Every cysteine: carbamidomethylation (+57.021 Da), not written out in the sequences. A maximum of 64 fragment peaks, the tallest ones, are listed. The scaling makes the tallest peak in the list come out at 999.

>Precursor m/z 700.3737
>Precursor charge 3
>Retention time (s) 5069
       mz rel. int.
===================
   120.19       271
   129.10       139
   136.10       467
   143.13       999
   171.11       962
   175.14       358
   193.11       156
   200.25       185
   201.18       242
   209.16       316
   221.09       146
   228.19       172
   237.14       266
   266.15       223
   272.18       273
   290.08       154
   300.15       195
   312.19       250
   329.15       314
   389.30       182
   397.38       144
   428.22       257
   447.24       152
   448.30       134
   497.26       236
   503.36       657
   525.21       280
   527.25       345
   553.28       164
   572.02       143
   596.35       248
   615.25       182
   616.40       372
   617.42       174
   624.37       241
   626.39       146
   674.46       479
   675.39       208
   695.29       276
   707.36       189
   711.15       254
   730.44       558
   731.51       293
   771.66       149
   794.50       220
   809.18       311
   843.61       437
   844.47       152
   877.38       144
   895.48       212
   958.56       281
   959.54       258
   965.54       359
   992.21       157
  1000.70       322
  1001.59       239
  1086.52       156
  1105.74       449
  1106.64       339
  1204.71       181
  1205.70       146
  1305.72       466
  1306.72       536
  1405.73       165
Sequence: VAAGMGAHVTVFDLNINTLR 99%
Mods: none
Chemical formula: C92H151N27O27S
Precursor error: -0.0 ppm
Intensity explained: 48%
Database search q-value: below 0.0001
Protein match: Alanine dehydrogenase (ald, A0QVQ8)
Measured neutral mass: 2098.099 Da
Ions assigned:
143.13	a2
171.11	b2
503.36	y4
730.44	y6
1305.72	y11
1105.74	y9
843.61	y7
616.40	y5
175.14	y1
1106.64	y9 M+1
1000.70	y19²⁺
731.51	y6 M+1
958.56	y8
695.29	b8
120.19	immonium F
794.50	b9
895.48	b10
389.30	y3
1204.71	y10
617.42	y5 M+1
553.28	y9²⁺
844.47	y7 M+1
771.66	y13²⁺
1205.70	y10 M+1

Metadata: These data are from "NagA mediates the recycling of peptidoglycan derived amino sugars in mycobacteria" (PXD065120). The sample was prepared from Mycolicibacterium smegmatis. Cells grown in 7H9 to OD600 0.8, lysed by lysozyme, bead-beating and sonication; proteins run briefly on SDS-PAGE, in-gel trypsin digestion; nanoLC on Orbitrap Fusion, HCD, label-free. Recorded for this sample: material: whole cells; medium: Middlebrook 7H9; time: mid-exponential phase (OD600 0.8); genotype: wild type. The peptides result from digestion with trypsin. Instrument: Orbitrap Fusion. Fragment masses are of low resolution, good to about 0.5 m/z.